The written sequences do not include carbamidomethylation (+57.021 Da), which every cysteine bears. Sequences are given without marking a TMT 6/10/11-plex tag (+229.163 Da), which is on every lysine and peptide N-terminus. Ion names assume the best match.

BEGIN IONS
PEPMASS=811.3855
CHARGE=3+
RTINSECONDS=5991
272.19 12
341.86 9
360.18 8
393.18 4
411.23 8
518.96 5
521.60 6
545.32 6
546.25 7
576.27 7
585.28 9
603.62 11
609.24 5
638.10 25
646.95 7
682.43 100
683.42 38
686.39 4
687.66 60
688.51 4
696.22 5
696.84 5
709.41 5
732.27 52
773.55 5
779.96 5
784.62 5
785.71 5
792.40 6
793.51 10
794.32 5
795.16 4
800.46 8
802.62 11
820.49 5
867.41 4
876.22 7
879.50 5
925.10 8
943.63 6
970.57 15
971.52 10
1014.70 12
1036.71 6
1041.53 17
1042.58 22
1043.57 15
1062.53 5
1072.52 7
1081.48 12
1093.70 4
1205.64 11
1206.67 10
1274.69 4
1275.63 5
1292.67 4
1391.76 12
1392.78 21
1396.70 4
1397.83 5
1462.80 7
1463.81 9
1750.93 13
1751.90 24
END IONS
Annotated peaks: y2 +PR 272.19, y5 +PSE 585.28, y6 +P 682.43, y6^2+ 341.86, y8 +CQ 970.57, y9 +A 1041.53, y9^2+ 521.60, b1 +Y 393.18, b6 879.50, b7 +Y 1042.58, b8 +Y 1205.64, b8^2+ 603.62, b9 +S 1292.67, b9^2+ 646.95, b10 +V 1391.76, b11 +A 1462.80, b11^2+ 732.27, b13 +CQ 1750.93, b13^2+ 876.22, b17^2+ 1081.48, y7-18 792.40, y7-17 793.51, b3-18 576.27, b9-18 1274.69, b9-17 1275.63, b9-18^2+ 638.10, b10-18^2+ 687.66, y6 iso1 683.42, y7-17 iso1 794.32, y8 iso1 971.52, b7 iso1 1043.57, b8 iso1 1206.67
Candidate sequences:
1. YNSLDGYYSVACQPPSEPR (confident)
Mods: only the fixed ones | Elemental formula: C104[13C]4H159N26[15N]O35S | Explained intensity: 70% | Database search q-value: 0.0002 | Source protein: Roquin-2 (RC3H2, Q9HBD1) | Residues: 736-754 | Measured neutral mass: 2431.135 Da | Order taken from the database: N2-G6, C12-Q13, P15-E17, P18-R19

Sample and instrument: The biological source of the sample is Homo sapiens. Experimental condition: run type: fraction series; strain: Jurkat; material: cells; health: T-cell acute lymphoblastic leukemia cell line; time: 4 hours; tmt channels: vehicle (DMSO) x3, ALV1 1 µM, ALV2 1 µM; fraction: 16. Cleaved with trypsin. Tandem mass spectra were obtained on Orbitrap Fusion Lumos by means of CID fragmentation. Fragment m/z values are accurate only to about 0.5.